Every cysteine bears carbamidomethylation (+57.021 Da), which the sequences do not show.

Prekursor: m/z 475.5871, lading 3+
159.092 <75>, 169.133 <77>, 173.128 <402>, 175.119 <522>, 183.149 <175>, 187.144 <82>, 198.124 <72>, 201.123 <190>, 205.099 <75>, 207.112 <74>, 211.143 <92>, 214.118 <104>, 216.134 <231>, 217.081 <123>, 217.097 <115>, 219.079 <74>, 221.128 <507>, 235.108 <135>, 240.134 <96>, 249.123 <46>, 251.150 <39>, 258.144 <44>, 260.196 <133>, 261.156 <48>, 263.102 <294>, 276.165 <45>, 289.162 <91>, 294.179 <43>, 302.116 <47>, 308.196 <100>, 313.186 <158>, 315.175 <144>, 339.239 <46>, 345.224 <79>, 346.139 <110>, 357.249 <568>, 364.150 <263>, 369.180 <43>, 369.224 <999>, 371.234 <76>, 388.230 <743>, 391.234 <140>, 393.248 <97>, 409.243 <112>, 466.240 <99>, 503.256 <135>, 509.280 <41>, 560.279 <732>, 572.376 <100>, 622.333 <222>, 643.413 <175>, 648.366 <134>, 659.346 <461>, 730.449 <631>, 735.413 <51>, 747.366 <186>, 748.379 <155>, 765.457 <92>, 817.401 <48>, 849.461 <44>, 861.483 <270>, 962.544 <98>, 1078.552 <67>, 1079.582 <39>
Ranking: {"VTFDTMSASKPLK": "almost certain, 99%"}
Calculated monoisotopic mass: 1423.7381 Da
Error: +1.0 ppm
Intensity explained: 26%
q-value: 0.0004
Measured neutral mass: 1423.739 Da
Peaks accounted for:
173.13,a2
201.12,b2
260.20,y2
313.19,internal SKP
339.24,y3-18
346.14,internal TFD-18
357.25,y3
364.15,internal TFD
572.38,y5
643.41,y6
730.45,y7
861.48,y8

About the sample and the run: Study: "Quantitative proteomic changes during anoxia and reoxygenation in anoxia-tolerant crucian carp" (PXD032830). The sample: organism: Carassius carassius. Digest: trypsin. Recorded on Q Exactive.